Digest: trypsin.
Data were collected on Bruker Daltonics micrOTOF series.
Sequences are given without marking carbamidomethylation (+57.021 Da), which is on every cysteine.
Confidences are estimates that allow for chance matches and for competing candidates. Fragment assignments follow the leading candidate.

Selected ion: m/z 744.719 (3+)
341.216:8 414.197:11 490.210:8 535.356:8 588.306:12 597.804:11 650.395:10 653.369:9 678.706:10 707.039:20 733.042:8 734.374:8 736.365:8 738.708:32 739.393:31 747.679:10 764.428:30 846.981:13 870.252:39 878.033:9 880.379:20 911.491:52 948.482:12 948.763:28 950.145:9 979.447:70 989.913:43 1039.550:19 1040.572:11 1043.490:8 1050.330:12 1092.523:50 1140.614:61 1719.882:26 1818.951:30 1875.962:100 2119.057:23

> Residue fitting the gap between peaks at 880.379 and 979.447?
They sit 99.068 apart, and that matches valine (V) (residue mass 99.068).

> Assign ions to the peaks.
535.356 y4 | 650.395 y5 | 764.428 y6 | 911.491 y7 | 1039.550 y8 | 1140.614 y9 | 1719.882 y14 | 1818.951 y15 | 1875.962 y16 | 2119.057 y19 | 414.197 b5 | 880.379 b9 | 979.447 b10 | 1092.523 b11 | 738.708 precursor-H2O^3

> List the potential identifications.
#1 (ac)-ASGVGVHDDVITQFNDFKLK (prob. 99%)

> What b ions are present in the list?
b5, b9, b10 and b11.

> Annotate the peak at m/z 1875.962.
The ion at m/z 1875.962 is y16, corresponding to the last 16 residues (GVHDDVITQFNDFKLK), charge 1+.

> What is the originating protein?
ADF-H domain-containing protein (Poli38472_013911, A0A8K1C299, Pythium oligandrum), residues 2 to 21 (shared; other genes: 1).